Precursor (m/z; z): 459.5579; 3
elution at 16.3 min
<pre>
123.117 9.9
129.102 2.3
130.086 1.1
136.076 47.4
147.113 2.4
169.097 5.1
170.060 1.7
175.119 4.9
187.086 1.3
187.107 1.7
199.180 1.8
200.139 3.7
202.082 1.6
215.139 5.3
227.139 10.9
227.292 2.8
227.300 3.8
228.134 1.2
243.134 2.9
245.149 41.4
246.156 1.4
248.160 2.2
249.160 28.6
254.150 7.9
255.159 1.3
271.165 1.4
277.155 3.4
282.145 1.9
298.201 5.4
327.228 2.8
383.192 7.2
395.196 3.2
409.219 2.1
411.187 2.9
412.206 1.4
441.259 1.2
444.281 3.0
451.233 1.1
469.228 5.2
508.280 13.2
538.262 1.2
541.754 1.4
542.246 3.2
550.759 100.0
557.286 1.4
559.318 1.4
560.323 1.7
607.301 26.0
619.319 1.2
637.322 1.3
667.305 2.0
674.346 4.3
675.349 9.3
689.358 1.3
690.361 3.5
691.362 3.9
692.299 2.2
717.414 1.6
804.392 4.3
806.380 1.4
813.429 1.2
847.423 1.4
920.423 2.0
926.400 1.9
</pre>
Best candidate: YIYNREEYAR
Posterior probability: 99%
Alternatives: n/a
Molecular formula: C62H89N17O19
Calculated monoisotopic mass: 1375.6521 Da
Precursor error: -0.1 ppm
Cleavages seen: 9 of 9
Protein match: HLA class II histocompatibility antigen, DQ beta 1 chain (HLA-DQB1, P01920)
Taxon: Homo sapiens
Order not fixed by the main ion series: none
What each peak is: 550.759 is y8++, 136.076 is imm(Y), 249.160 is a2, 607.301 is y9++, 469.228 is y7++, 175.119 is y1, 277.155 is b2, 542.246 is y8-NH3++, 409.219 is y3, 667.305 is y5, 920.423 is y7-NH3, 541.754 is y8-H2O++, 806.380 is y6-NH3, 412.206 is y6++, 246.156 is y2, 538.262 is y4

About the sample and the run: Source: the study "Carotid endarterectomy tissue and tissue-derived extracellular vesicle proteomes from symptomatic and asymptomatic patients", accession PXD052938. Taxonomy: Homo sapiens. Carotid endarterectomy specimens from symptomatic and asymptomatic patients were dissected into the maximally diseased plaque zone and adjacent marginal zones. Extracellular vesicles were isolated from each region and profiled by label-free proteomics alongside a subset of intact tissues. The aim is to see how the plaque vesicle proteome differs by symptom status and tissue region. Digestion: trypsin. Recorded with HCD fragmentation (instrument: Orbitrap Exploris 480).